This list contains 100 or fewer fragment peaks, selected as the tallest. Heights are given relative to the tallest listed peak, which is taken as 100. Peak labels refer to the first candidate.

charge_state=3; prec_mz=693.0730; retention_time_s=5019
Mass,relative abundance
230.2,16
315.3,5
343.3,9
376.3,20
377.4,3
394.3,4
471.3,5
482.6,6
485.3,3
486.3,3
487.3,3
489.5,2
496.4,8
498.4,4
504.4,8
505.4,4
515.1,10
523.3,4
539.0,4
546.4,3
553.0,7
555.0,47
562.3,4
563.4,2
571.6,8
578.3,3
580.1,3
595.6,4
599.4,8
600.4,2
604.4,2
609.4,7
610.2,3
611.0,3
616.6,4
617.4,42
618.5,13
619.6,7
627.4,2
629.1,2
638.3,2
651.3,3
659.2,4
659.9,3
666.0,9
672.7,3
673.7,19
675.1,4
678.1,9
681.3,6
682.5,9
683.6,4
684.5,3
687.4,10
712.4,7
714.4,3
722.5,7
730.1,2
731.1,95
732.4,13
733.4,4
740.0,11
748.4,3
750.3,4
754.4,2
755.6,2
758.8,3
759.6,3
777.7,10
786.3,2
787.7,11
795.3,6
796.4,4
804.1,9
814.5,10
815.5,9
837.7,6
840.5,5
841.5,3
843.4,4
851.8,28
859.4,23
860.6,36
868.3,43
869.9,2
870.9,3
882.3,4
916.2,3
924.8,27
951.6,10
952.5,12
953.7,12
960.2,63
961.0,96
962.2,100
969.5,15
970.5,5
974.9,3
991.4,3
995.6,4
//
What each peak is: none made
Call: no peptide assigned

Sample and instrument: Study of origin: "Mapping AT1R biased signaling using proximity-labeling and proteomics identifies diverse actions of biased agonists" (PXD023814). Sampled organism(s): Homo sapiens. Sample details: material: cells (streptavidin-enriched proximity-labeled proteins); genotype: doxycycline-inducible AT1R-APEX overexpression; extract: biotin-streptavidin enrichment; method: TMT multiplexed labeling, Orbitrap. For digestion, trypsin was used. Tandem mass spectra were obtained by CID. Fragment tolerance: 0.5 m/z.